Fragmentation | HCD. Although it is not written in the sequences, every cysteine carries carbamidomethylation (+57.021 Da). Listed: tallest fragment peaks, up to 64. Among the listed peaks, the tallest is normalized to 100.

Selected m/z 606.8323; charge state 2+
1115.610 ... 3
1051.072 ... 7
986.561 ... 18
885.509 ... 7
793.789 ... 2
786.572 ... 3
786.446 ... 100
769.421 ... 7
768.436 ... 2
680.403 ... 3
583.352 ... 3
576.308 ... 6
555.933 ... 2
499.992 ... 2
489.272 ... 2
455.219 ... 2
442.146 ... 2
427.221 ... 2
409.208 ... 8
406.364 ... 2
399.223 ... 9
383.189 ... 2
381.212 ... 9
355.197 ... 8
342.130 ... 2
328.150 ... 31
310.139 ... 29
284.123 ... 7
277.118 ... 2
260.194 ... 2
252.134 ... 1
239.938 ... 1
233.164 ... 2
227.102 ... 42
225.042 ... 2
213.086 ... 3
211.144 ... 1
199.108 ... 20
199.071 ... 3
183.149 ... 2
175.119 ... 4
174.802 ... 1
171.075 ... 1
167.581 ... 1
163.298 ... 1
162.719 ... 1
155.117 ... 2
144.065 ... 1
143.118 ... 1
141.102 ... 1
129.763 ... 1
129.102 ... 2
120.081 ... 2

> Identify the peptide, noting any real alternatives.
PETVPLSTVNR
Confidence: secure

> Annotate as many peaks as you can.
{"175.12": "y1+", "489.27": "y4+", "576.31": "y5+", "786.45": "y7+", "885.51": "y8+", "986.56": "y9+", "1115.61": "y10+", "227.10": "b2+", "328.15": "b3+", "427.22": "b4+", "768.44": "y7-H2O+", "769.42": "y7-NH3+", "310.14": "b3-H2O+", "409.21": "b4-H2O+", "199.11": "a2+", "399.22": "a4+", "183.15": "int(PL-CO)", "211.14": "int(PL)"}

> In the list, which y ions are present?
y1, y4, y5, y7, y8, y9 and y10.

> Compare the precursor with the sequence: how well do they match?
Calculation gives m/z 606.8328, hence an error of -0.8 ppm.

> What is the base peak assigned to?
Ion: y7+. m/z: 786.446. Corresponds to the last 7 residues (PLSTVNR), charge 1+.

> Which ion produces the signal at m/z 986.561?
The peak at m/z 986.561 belongs to y9+, i.e. the last 9 residues (TVPLSTVNR), charge 1+.